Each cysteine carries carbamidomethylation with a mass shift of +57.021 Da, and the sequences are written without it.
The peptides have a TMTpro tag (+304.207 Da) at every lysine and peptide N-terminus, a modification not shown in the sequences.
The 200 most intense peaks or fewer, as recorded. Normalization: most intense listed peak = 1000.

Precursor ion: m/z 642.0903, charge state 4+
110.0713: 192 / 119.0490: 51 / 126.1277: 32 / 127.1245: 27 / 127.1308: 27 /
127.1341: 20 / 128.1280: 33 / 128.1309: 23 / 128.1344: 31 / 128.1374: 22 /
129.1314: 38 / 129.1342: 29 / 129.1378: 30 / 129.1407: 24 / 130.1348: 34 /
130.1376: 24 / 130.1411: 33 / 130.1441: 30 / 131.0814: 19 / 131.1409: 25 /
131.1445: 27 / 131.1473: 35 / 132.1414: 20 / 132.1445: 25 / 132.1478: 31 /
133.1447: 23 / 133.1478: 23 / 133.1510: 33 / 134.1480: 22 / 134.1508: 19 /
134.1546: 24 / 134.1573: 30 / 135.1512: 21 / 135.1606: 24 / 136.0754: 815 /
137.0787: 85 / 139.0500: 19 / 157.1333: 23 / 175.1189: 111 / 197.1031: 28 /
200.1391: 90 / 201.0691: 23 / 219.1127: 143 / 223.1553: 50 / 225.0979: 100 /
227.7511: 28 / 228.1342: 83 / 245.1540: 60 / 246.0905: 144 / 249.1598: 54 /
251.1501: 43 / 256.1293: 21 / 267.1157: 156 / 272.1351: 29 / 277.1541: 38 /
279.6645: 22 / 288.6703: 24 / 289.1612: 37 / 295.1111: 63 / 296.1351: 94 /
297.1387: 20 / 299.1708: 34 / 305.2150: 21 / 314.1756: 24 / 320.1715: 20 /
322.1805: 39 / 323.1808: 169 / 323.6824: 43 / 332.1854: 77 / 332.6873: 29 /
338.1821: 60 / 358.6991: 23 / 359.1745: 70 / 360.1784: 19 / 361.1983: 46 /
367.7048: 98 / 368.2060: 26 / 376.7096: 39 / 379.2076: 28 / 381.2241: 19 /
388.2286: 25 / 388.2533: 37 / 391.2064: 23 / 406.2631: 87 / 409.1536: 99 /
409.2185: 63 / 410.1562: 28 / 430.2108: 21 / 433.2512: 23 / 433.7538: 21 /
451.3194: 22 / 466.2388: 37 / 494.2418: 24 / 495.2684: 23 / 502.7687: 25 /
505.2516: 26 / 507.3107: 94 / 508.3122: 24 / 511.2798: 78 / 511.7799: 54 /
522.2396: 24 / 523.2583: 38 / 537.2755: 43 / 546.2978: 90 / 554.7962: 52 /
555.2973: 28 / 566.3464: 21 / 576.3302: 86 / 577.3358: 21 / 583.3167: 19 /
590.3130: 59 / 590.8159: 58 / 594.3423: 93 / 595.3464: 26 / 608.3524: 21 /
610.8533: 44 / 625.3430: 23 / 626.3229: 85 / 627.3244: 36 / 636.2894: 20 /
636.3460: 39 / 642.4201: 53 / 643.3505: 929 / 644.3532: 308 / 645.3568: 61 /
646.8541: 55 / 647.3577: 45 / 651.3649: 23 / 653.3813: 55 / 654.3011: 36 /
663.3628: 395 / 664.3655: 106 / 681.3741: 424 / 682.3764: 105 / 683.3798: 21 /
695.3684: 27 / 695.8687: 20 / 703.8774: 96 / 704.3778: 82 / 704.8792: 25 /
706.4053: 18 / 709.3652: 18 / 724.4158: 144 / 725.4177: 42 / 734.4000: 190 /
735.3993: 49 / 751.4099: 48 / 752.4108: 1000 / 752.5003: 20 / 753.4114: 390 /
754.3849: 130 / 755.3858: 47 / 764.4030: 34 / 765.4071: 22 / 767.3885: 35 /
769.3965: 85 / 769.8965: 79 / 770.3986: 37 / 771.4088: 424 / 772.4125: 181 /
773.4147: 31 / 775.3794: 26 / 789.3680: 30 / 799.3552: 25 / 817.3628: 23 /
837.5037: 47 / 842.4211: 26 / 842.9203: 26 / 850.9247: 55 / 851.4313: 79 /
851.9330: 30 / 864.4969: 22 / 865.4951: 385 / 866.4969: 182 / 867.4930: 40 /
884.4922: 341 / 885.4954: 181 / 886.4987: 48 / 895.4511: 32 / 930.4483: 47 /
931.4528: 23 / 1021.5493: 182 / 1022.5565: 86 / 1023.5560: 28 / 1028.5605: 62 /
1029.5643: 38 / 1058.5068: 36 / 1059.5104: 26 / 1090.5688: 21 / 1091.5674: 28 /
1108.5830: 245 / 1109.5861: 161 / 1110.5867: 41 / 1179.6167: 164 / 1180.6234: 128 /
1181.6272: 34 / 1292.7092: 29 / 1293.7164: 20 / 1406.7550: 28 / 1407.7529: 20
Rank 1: TTSSAIYMNLASHIQPGTVNR (99%)
Modified residues: only the fixed ones
Calculated monoisotopic mass: 2564.3342 Da
From protein: Transcriptional repressor p66-beta (GATAD2B, Q8WXI9)
Location: 311-331
Species: Homo sapiens
Residues the ladder does not order: G17-T18
Ion assignments:
mz,ion
110.0713,imm(H)
126.1277,reporter ion
127.1245,reporter ion
127.1308,reporter ion
127.1341,reporter ion
128.1280,reporter ion
128.1309,reporter ion
128.1344,reporter ion
128.1374,reporter ion
129.1314,reporter ion
129.1342,reporter ion
129.1378,reporter ion
129.1407,reporter ion
130.1348,reporter ion
130.1376,reporter ion
130.1411,reporter ion
130.1441,reporter ion
131.1409,reporter ion
131.1445,reporter ion
131.1473,reporter ion
132.1414,reporter ion
132.1445,reporter ion
132.1478,reporter ion
133.1447,reporter ion
133.1478,reporter ion
133.1510,reporter ion
134.1480,reporter ion
134.1508,reporter ion
134.1546,reporter ion
134.1573,reporter ion
135.1512,reporter ion
135.1606,reporter ion
136.0754,imm(Y)
137.0787,imm(Y) M+1
175.1189,y1
197.1031,int SH-CO
200.1391,int NL-CO
223.1553,int HI-CO
225.0979,int SH
228.1342,int NL
246.0905,int MN
249.1598,int IY-CO
251.1501,int HI
256.1293,int PGT
267.1157,int YM-CO
272.1351,y2-NH3
277.1541,int IY
289.1612,y2
295.1111,int YM
296.1351,int ASH
297.1387,int ASH M+1
299.1708,int NLA
305.2150,intact tag
320.1715,int SHI-H2O
322.1805,y6 2+
338.1821,int SHI
359.1745,int MNL
360.1784,int MNL M+1
379.2076,int HIQ
388.2286,y3
406.2631,b1
409.1536,int YMN
409.2185,int LASH
410.1562,int YMN M+1
430.2108,int MNLA
466.2388,int SHIQ
502.7687,y9-NH3 2+
507.3107,b2
508.3122,b2 M+1
511.2798,y9 2+
511.7799,y9 2+ M+1
522.2396,int IYMN
546.2978,y5
554.7962,y10 2+
555.2973,y10 2+ M+1
566.3464,a3
576.3302,b3-H2O
577.3358,b3-H2O M+1
590.3130,y11 2+
590.8159,y11 2+ M+1
594.3423,b3
595.3464,b3 M+1
625.3430,y6-H2O
626.3229,y6-NH3
627.3244,y6-NH3 M+1
646.8541,y12 2+
647.3577,y12 2+ M+1
653.3813,a4
663.3628,b4-H2O
664.3655,b4-H2O M+1
681.3741,b4
682.3764,b4 M+1
683.3798,b4 M+2
695.3684,y13-NH3 2+
695.8687,y13-NH3 2+ M+1
703.8774,y13 2+
704.3778,y13 2+ M+1
704.8792,y13 2+ M+2
724.4158,a5
725.4177,a5 M+1
734.4000,b5-H2O
735.3993,b5-H2O M+1
752.4108,b5
753.4114,b5 M+1
754.3849,y7-NH3
755.3858,y7-NH3 M+1
769.3965,y14 2+
769.8965,y14 2+ M+1
770.3986,y14 2+ M+2
771.4088,y7
772.4125,y7 M+1
773.4147,y7 M+2
837.5037,a6
842.4211,y15-NH3 2+
842.9203,y15-NH3 2+ M+1
850.9247,y15 2+
851.4313,y15 2+ M+1
851.9330,y15 2+ M+2
865.4951,b6
866.4969,b6 M+1
867.4930,b6 M+2
884.4922,y8
885.4954,y8 M+1
886.4987,y8 M+2
1021.5493,y9
1022.5565,y9 M+1
1023.5560,y9 M+2
1028.5605,b7
1029.5643,b7 M+1
1090.5688,y10-H2O
1091.5674,y10-NH3
1108.5830,y10
1109.5861,y10 M+1
1110.5867,y10 M+2
1179.6167,y11
1180.6234,y11 M+1
1181.6272,y11 M+2
1292.7092,y12
1293.7164,y12 M+1
1406.7550,y13
1407.7529,y13 M+1

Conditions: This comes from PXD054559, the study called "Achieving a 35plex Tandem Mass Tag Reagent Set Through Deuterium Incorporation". The sample was sourced from Homo sapiens. The enzyme used for digestion was trypsin. Fragmentation mode: HCD.